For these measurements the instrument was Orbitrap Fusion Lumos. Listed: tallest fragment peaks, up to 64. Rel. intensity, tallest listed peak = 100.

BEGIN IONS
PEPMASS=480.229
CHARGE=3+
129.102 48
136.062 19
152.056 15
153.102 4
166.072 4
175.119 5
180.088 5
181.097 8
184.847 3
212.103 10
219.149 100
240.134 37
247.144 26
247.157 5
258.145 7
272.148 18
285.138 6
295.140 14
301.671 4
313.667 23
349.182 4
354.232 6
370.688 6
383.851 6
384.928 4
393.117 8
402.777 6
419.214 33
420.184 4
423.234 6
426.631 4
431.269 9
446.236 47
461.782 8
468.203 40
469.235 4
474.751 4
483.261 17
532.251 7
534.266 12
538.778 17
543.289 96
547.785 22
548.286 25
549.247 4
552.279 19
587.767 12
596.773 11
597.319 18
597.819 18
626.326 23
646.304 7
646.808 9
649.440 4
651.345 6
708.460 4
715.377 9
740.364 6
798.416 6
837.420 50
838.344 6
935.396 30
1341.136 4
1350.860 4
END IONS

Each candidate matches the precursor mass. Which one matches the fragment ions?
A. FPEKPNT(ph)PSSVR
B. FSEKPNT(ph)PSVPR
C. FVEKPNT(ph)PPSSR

Selected: C, FVEKPNT(ph)PPSSR.

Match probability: 99%
Fragment annotation: y1+ 175.119 | internal PN 212.103 | a2+ 219.149 | internal EK-H2O 240.134 | b2+ 247.144 | internal EK 258.145 | y5++ 272.148 | y6-H3PO4++ 313.667 | y3+ 349.182 | y7-H3PO4++ 370.688 | internal PNT(ph) 393.117 | y8-H3PO4++ 419.214 | y4+ 446.236 | y8++ 468.203 | internal EKPN 469.235 | y9-H3PO4++ 483.261 | y9++ 532.251 | y5+ 543.289 | y10-H3PO4++ 547.785 | y10-H3PO4++ isotope 548.286 | y10-H2O++ 587.767 | y10++ 596.773 | y11-H3PO4++ 597.319 | y11-H3PO4++ isotope 597.819 | y6-H3PO4+ 626.326 | y11++ 646.304 | y11++ isotope 646.808 | b6+ 715.377 | y7-H3PO4+ 740.364 | b7-H3PO4+ 798.416 | y8-H3PO4+ 837.420 | y7+ 838.344 | y8+ 935.396